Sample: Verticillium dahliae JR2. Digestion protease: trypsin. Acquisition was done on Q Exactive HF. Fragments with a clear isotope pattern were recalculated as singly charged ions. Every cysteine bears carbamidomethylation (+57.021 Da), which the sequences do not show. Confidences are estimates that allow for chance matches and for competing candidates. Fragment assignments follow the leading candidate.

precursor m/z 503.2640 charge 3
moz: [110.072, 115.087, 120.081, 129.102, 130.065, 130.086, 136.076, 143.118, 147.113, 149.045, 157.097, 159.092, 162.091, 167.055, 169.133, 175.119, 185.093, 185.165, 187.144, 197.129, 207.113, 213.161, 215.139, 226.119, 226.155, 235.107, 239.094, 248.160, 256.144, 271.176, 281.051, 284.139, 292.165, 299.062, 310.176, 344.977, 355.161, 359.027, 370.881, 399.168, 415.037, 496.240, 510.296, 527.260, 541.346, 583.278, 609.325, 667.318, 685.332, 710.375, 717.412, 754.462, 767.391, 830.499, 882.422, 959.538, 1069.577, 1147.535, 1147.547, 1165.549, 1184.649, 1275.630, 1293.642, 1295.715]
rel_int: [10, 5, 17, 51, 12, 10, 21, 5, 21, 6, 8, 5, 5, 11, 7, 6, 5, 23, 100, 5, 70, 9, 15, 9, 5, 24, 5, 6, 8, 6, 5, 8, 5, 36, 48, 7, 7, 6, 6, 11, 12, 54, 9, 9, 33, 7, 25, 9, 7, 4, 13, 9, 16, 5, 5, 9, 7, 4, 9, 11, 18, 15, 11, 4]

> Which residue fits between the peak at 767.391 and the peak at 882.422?
Difference 115.031, in line with aspartate (D) (residue mass 115.027).

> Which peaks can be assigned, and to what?
y1+ +K (147.113), y2+ +Y (310.176), y4+ +GE (496.240), y5+ +I (609.325), y6+ +T (710.375), y7+ +G (767.391), y8+ +D (882.422), y10+ +PW (1165.549), y10++ (583.278), y11+ +K (1293.642), b2+ +TI (215.139), b10+ (1069.577), y1-H2O+ (129.102), y1-NH3+ (130.086), y2-H2O+ (292.165), y10-H2O+ (1147.547), y11-H2O+ (1275.630), b2-H2O+ (197.129), a2+ (187.144), int KP (226.155), int PW-CO (256.144), int PW (284.139), int PWD (399.168), int KPWD (527.260), immonium Y (136.076), immonium W (159.092)

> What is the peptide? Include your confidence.
1. TIKPWDGTIGEYK, probability 99%

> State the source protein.
ABC transporter domain-containing protein (BJF96_g9222, A0A2J8DG84), residues 607 to 619.

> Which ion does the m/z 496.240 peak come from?
The ion observed at m/z 496.240 is y4+. It represents the last 4 residues (GEYK), charge 1+.

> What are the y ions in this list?
y1, y2, y4, y5, y6, y7, y8, y10 and y11.

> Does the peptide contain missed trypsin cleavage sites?
No, none.